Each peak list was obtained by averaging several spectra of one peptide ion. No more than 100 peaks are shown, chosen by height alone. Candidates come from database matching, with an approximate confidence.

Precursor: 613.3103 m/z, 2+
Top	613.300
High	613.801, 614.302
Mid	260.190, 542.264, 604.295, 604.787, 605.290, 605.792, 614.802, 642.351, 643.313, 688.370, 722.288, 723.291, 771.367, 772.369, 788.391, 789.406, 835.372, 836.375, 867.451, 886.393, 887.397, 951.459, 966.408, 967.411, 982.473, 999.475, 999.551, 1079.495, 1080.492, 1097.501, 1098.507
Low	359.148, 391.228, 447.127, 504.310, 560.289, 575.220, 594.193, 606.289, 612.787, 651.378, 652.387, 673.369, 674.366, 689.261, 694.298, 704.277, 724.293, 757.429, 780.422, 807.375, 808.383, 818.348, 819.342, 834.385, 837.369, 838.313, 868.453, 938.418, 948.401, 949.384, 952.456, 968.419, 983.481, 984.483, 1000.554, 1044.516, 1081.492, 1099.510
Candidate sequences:
1) KDDSEFLMLK 99%
Intensity explained: 73%; Backbone bonds with an ion: 9 of 9
Peak assignments:
| m/z | ion |
|---|---|
| 260.190 | y(2) |
| 359.148 | b(3) |
| 391.228 | y(3) |
| 447.127 | internal DDSE |
| 504.310 | y(4) |
| 575.220 | b(5) |
| 604.295 | prec-H2O++ |
| 604.787 | prec-NH3++ |
| 605.290 | prec-NH3++ isotope |
| 605.792 | prec-NH3++ 2nd isotope |
| 606.289 | prec-NH3++ 3rd isotope |
| 613.300 | prec++ |
| 613.801 | prec++ isotope |
| 614.302 | prec++ 2nd isotope |
| 614.802 | prec++ 3rd isotope |
| 651.378 | y(5) |
| 652.387 | y(5) isotope |
| 694.298 | a(6) |
| 704.277 | b(6)-H2O |
| 722.288 | b(6) |
| 723.291 | b(6) isotope |
| 724.293 | b(6) 2nd isotope |
| 780.422 | y(6) |
| 807.375 | a(7) |
| 808.383 | a(7) isotope |
| 818.348 | b(7)-NH3 |
| 819.342 | b(7)-NH3 isotope |
| 835.372 | b(7) |
| 836.375 | b(7) isotope |
| 837.369 | b(7) 2nd isotope |
| 867.451 | y(7) |
| 868.453 | y(7) isotope |
| 938.418 | a(8) |
| 948.401 | b(8)-H2O |
| 949.384 | b(8)-NH3 |
| 966.408 | b(8) |
| 967.411 | b(8) isotope |
| 968.419 | b(8) 2nd isotope |
| 982.473 | y(8) |
| 983.481 | y(8) isotope |
| 984.483 | y(8) 2nd isotope |
| 1079.495 | b(9) |
| 1080.492 | b(9) isotope |
| 1081.492 | b(9) 2nd isotope |
| 1097.501 | y(9) |
| 1098.507 | y(9) isotope |
| 1099.510 | y(9) 2nd isotope |

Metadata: Material from Zea mays was analysed. Note that fragmentation was by CID.